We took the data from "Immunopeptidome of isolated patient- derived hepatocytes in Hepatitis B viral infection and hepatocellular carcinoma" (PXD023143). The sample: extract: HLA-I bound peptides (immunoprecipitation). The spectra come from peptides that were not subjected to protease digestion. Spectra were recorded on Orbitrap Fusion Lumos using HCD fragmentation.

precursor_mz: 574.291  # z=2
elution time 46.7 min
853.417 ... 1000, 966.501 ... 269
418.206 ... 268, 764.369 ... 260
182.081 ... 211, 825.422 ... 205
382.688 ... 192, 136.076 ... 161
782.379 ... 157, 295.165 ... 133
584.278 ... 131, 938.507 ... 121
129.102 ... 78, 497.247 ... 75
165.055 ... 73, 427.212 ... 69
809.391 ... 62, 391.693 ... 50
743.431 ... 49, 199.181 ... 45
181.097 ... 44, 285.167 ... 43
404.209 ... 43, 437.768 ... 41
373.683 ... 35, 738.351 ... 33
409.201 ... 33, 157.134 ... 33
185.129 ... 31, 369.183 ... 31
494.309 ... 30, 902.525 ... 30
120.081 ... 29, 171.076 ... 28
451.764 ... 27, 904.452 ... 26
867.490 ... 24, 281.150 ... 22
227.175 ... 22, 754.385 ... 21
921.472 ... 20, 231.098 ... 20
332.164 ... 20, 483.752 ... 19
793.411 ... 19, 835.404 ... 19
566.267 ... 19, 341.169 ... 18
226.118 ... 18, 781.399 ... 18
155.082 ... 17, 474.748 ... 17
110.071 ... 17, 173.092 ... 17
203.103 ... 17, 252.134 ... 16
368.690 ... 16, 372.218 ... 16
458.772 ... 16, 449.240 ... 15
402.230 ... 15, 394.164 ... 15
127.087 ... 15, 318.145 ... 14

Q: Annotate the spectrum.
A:
  136.076 immonium Y
  155.082 internal-TA-H2O
  157.134 internal-AL-CO
  173.092 internal-TA
  182.081 y1
  185.129 internal-AL
  226.118 internal-QP
  285.167 b2
  295.165 y2
  332.164 b6-H2O^2
  341.169 b6^2
  382.688 b7-H2O^2
  391.693 b7^2
  418.206 b8-H2O^2
  427.212 b8^2
  449.240 y4-H2O
  474.748 b9-H2O^2
  483.752 b9^2
  497.247 b4
  566.267 b5-H2O
  584.278 b5
  754.385 a7
  764.369 b7-H2O
  782.379 b7
  825.422 a8
  835.404 b8-H2O
  853.417 b8
  938.507 a9
  966.501 b9

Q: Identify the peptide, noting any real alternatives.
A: RQPDSPTALY - 99%

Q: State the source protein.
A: Myb-binding protein 1A (MYBBP1A, Q9BQG0), residues 913 to 922.